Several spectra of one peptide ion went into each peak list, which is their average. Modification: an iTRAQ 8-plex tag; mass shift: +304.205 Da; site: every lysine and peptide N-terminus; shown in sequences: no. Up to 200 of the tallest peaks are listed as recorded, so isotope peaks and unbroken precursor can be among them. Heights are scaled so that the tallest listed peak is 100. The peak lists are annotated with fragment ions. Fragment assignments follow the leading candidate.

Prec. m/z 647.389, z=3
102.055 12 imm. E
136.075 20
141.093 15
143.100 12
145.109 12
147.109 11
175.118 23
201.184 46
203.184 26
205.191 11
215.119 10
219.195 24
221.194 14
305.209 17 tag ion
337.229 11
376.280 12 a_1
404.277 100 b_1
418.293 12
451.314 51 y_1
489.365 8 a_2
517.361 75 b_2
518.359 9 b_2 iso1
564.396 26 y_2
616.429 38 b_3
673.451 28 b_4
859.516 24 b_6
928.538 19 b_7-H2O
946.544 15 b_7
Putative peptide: VIVGADSLSTELK (prob. 99%)
Modifications: only the fixed ones
Formula: C72[13C]14H150N20[15N]2O27
Explained intensity: 64%
Bonds covered: 8 of 12
Stretches of unproven order: A5-D6, L8-E11

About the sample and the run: Origin (species): Arabidopsis thaliana. The peptide ions were fragmented by HCD.